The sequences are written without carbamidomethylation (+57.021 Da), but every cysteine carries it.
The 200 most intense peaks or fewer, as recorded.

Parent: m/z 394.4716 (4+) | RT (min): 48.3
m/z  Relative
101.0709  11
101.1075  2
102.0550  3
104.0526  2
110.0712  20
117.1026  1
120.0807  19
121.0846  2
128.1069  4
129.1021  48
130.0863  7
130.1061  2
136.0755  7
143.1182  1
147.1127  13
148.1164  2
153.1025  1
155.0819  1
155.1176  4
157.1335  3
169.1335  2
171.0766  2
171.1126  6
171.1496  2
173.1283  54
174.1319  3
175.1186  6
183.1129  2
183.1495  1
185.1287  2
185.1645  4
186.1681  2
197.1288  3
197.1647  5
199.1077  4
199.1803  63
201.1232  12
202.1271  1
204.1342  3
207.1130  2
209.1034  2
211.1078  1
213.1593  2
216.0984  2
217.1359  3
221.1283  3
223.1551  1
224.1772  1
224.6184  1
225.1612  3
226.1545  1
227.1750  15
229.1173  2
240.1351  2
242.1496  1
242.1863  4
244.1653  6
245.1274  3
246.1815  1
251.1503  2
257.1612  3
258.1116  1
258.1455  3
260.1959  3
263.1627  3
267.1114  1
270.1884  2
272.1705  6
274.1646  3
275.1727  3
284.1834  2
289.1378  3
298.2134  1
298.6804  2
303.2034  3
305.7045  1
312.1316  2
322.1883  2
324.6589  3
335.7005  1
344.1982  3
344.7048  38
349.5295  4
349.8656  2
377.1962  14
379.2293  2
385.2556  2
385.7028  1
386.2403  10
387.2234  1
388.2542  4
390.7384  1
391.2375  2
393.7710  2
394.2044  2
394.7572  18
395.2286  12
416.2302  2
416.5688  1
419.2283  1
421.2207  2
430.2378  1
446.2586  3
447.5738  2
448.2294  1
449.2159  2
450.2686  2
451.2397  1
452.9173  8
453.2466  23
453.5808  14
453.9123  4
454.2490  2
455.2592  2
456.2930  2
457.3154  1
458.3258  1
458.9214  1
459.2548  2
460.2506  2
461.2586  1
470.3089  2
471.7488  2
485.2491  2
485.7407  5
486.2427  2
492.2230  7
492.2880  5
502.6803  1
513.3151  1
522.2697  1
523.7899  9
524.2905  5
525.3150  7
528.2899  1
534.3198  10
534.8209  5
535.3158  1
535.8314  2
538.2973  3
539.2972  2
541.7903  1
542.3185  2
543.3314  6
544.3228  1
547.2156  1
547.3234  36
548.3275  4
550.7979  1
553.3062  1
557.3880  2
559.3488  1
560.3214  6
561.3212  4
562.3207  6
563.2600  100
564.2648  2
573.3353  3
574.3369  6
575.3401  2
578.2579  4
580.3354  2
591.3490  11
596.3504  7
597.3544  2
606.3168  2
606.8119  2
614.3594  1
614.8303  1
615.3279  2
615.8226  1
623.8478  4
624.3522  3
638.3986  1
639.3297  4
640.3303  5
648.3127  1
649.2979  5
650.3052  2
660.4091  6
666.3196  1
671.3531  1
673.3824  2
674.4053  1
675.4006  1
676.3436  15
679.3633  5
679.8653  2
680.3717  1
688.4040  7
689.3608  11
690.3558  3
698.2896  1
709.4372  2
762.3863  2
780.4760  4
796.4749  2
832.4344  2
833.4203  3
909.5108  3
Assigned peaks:
mz,ion
147.1127,y1 +K
275.1727,y2 +Q
388.2542,y3 +I
525.3150,y4 +H
263.1627,y4++
596.3504,y5 +A
298.6804,y5++
709.4372,y6 +I
780.4760,y7 +A
390.7384,y7++
909.5108,y8 +E
455.2592,y8++
523.7899,y9++ +H
349.5295,y9+++
580.3354,y10++ +I
387.2234,y10+++
623.8478,y11++ +S
416.2302,y11+++
458.9214,y12+++ +Q
201.1232,b2 +TV
129.1021,y1-H2O
130.0863,y1-NH3
257.1612,y2-H2O
258.1455,y2-NH3
446.2586,y8-H2O++
679.3633,y12-NH3++
183.1129,b2-H2O
173.1283,a2
322.1883,int IAH
101.0709,immonium Q
101.1075,immonium K
102.0550,immonium E
110.0712,immonium H
130.1061,y1-H2O 13C
148.1164,y1 13C
174.1319,a2 13C
202.1271,b2 13C
349.8656,y9+++ 13C
416.5688,y11+++ 13C
524.2905,y9++ 13C
597.3544,y5 13C
624.3522,y11++ 13C
679.8653,y12-NH3++ 13C
680.3717,y12-NH3++ 13C2
Match: TVQSIHEAIAHIQK (confidence 99%)
Calculated monoisotopic mass: 1573.8576 Da; Error: -0.2 ppm; Backbone bonds with an ion: 12 of 13; Protein: Gamma-glutamyl phosphate reductase (proA, A0AAQ0RQF1); Position in protein: 320-333; Organism: Bacteroides intestinalis; Precursor neutral mass: 1573.857 Da; Order not shown by the fragments: T1-V2
Likely also present: KIPFVGK (2+, m/z 394.75): y2 204.1342, b2 242.1863, y3 303.2034, y4 450.2686, y5 547.3234, y6 660.4091

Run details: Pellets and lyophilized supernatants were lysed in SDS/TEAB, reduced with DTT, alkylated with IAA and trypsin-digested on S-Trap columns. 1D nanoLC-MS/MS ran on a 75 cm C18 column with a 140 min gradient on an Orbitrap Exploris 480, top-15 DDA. The digest was prepared with trypsin. Tandem mass spectra were obtained on Orbitrap Exploris 480 by means of HCD fragmentation.